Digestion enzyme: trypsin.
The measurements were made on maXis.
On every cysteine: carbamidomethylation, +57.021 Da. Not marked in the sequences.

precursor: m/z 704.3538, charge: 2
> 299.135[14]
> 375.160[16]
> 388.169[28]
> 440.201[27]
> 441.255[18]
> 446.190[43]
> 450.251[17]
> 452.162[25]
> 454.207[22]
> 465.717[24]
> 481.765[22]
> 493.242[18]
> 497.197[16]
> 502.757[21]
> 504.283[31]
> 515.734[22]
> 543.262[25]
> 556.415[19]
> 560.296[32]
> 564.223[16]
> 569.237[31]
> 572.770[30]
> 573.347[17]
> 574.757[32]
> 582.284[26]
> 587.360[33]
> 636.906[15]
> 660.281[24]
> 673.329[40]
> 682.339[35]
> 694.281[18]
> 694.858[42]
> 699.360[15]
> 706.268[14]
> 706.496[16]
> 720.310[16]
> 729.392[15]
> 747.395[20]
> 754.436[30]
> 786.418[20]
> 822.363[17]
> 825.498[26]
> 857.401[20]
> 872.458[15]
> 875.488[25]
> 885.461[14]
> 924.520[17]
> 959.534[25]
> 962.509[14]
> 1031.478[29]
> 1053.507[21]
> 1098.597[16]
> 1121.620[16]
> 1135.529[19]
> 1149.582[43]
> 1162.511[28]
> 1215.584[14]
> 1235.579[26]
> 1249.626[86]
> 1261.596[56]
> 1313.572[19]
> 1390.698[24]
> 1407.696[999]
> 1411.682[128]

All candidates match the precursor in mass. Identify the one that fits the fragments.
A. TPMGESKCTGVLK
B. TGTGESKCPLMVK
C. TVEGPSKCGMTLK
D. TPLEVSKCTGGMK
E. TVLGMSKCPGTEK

TGTGESKCPLMVK, candidate B.

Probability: 99%
Peak identities:
| m/z | ion |
|---|---|
| 299.135 | b4-H2O |
| 446.190 | b5 |
| 481.765 | y8^2 |
| 572.770 | b11-H2O^2 |
| 587.360 | y5 |
| 747.395 | y6 |
| 875.488 | y7 |
| 962.509 | y8 |
| 1031.478 | b10 |
| 1162.511 | b11 |
| 1249.626 | y11 |
| 1261.596 | b12 |
| 1407.696 | prec |